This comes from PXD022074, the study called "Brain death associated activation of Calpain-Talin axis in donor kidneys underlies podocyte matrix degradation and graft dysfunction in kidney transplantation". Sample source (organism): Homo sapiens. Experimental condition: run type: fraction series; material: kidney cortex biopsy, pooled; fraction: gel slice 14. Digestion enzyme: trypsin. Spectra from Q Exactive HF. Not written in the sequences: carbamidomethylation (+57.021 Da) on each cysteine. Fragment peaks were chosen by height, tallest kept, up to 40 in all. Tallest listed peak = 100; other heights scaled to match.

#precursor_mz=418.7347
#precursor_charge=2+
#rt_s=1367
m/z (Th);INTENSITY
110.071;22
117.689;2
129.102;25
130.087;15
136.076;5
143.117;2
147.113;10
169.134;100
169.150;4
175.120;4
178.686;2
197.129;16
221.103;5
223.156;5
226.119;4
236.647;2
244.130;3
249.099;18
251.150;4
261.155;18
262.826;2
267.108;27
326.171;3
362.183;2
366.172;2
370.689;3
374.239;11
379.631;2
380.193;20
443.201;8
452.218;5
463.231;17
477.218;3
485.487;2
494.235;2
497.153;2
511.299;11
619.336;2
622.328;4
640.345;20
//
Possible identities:
1. [+26.0157]-AVEHINK	probable
PTMs: an acetaldehyde adduct on the N-terminus | Monoisotopic mass: 835.4552 Da | Precursor mass error: -0.4 ppm | Share of listed intensity explained: 85% | Cleavages seen: 5 of 6 | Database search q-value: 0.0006 | Protein match: Alpha-enolase (ENO1, P06733) | Species: Homo sapiens | Stretches of unproven order: A1-V2
Assignments: 147.113 = y1+ +K, 261.155 = y2+ +N, 374.239 = y3+ +I, 511.299 = y4+ +H, 640.345 = y5+ +E, 197.129 = b2+ +[+26.0157]-AV, 326.171 = b3+ +E, 463.231 = b4+ +H, 129.102 = y1-H2O+, 130.087 = y1-NH3+, 244.130 = y2-NH3+, 622.328 = y5-H2O+, 169.134 = a2+, 223.156 = HI-CO internal, 249.099 = EH-H2O internal, 251.150 = HI internal, 267.108 = EH internal, 362.183 = EHI-H2O internal, 380.193 = EHI internal, 494.235 = EHIN internal, 110.071 = imm(H)